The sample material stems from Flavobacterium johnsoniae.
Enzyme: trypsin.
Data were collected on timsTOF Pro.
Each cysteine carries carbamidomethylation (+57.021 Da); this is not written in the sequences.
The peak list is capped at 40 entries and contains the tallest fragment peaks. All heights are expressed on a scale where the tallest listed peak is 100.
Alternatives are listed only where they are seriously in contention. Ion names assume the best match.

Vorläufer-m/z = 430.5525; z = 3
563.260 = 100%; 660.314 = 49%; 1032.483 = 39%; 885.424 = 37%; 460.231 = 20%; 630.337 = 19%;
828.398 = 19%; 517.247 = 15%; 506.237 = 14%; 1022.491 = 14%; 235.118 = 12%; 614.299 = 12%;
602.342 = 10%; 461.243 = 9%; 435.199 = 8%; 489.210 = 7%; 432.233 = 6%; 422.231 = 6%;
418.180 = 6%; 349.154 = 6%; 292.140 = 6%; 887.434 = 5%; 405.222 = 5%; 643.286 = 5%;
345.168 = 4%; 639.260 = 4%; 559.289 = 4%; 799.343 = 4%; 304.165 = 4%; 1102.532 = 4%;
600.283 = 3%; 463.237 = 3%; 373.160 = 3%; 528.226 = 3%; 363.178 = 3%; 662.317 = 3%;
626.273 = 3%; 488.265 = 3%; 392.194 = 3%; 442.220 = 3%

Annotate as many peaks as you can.
304.17 (y2), 435.20 (y3), 506.24 (y4), 563.26 (y5), 660.31 (y6), 828.40 (y8), 885.42 (y9), 1022.49 (y10), 405.22 (b4), 559.29 (b6), 630.34 (b7), 418.18 (y3-NH3), 489.21 (y4-NH3), 643.29 (y6-NH3), 602.34 (a7), 235.12 (internal-PH), 292.14 (internal-PHG), 363.18 (internal-HGPA), 460.23 (internal-PHGPA)

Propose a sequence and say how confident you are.
#1 GIPHGPAPGAMER (very high)